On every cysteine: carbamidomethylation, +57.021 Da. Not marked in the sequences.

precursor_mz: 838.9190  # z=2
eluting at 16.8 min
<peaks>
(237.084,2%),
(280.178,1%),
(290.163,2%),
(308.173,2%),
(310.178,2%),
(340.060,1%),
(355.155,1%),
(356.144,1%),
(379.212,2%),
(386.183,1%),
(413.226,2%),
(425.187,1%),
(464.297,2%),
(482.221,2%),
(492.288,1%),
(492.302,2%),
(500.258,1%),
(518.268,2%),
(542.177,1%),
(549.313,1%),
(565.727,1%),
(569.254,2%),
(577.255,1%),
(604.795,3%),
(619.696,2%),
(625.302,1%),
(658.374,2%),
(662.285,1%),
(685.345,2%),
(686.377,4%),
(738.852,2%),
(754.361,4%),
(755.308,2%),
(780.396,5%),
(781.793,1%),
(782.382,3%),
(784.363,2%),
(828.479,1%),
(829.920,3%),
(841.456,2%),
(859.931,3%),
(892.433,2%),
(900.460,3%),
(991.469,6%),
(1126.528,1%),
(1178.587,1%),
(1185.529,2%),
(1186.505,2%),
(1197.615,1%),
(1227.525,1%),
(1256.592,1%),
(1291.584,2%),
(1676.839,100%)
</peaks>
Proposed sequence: IGHIAGHPDHAASTHR [99%]
Chemical formula: C71H109N27O21
Theoretical neutral mass: 1675.8291 Da
Mass error: -3.4 ppm
Share of listed intensity explained: 69%
Bond coverage: 9 of 15
Organism: Caulobacter vibrioides
Residues the ladder does not order: G2-H3, P8-H10, T14-R16
Peaks accounted for:
<peaks>
(237.084,2%) unknown,
(280.178,1%) a3,
(290.163,2%) b3-H2O,
(308.173,2%) b3,
(310.178,2%) unknown,
(340.060,1%) unknown,
(355.155,1%) unknown,
(356.144,1%) unknown,
(379.212,2%) unknown,
(386.183,1%) unknown,
(413.226,2%) y3,
(425.187,1%) unknown,
(464.297,2%) a5,
(482.221,2%) unknown,
(492.288,1%) b5,
(492.302,2%) unknown,
(500.258,1%) y4,
(518.268,2%) b10++,
(542.177,1%) unknown,
(549.313,1%) b6,
(565.727,1%) unknown,
(569.254,2%) unknown,
(577.255,1%) unknown,
(604.795,3%) unknown,
(619.696,2%) unknown,
(625.302,1%) y6-NH3,
(658.374,2%) unknown,
(662.285,1%) unknown,
(685.345,2%) y13++,
(686.377,4%) b7,
(738.852,2%) unknown,
(754.361,4%) unknown,
(755.308,2%) unknown,
(780.396,5%) unknown,
(781.793,1%) unknown,
(782.382,3%) y15++,
(784.363,2%) unknown,
(828.479,1%) unknown,
(829.920,3%) precursor-H2O++,
(841.456,2%) unknown,
(859.931,3%) unknown,
(892.433,2%) unknown,
(900.460,3%) unknown,
(991.469,6%) y9,
(1126.528,1%) unknown,
(1178.587,1%) unknown,
(1185.529,2%) y11,
(1186.505,2%) unknown,
(1197.615,1%) unknown,
(1227.525,1%) unknown,
(1256.592,1%) y12,
(1291.584,2%) unknown,
(1676.839,100%) precursor
</peaks>

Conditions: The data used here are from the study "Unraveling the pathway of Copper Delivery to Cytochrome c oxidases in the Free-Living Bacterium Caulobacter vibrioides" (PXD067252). Biological source: Caulobacter vibrioides NA1000. Sample conditions: strain: NA1000; material: whole cells. Enzyme: trypsin. MS/MS acquired on timsTOF Pro.